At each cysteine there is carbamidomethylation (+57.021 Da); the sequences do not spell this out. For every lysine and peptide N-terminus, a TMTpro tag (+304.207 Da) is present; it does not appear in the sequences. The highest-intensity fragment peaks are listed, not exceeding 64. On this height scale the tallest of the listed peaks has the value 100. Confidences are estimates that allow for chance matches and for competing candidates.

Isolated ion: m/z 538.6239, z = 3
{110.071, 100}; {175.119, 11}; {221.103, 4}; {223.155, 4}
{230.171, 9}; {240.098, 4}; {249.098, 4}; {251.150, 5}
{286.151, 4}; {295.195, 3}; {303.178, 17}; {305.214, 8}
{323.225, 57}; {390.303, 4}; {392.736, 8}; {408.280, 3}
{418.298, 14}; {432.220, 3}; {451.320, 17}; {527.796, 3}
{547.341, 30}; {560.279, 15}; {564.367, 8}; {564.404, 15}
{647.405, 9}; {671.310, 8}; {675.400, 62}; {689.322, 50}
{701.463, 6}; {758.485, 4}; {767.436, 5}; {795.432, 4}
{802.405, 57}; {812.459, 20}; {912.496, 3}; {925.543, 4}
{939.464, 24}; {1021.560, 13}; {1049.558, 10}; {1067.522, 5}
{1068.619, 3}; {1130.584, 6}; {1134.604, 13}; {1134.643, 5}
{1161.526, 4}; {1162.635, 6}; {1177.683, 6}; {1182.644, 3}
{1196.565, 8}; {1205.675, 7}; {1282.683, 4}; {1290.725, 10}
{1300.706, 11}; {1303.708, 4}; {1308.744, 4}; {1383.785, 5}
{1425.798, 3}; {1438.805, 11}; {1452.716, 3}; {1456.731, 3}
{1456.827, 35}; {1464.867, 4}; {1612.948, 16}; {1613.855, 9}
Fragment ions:
  175.12 y1
  303.18 y2
  432.22 y3
  560.28 y4
  689.32 y5
  802.41 y6
  939.46 y7
  1067.52 y8
  1196.57 y9
  418.30 b1
  547.34 b2
  675.40 b3
  812.46 b4
  925.54 b5
  527.80 b6^2+
  1182.64 b7
  286.15 y2-NH3
  671.31 y5-H2O
  795.43 b4-NH3
  390.30 a1
  647.41 a3
  1613.86 parent
  223.16 int. HL-CO
  251.15 int. HL
  110.07 H immonium
  305.21 tag ion
Best candidate: LEQHLEQEQR
ID confidence: very strong, 99%
Could also be: -
Cleavages seen: 9 of 9 | Measured neutral mass: 1612.850 Da

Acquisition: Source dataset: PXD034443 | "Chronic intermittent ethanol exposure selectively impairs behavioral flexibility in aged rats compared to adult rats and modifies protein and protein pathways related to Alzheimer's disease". The biological source of the sample is Rattus norvegicus. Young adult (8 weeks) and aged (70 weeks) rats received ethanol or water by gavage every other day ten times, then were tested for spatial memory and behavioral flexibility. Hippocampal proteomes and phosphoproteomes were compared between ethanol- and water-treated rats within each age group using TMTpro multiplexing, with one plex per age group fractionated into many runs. Experimental condition: material: hippocampus; time: aged (70 weeks old at start); tmt mix: ethanol gavage and water gavage rats; fraction: 13. Proteins were subjected to digestion with trypsin. Analysis was carried out on Q Exactive HF.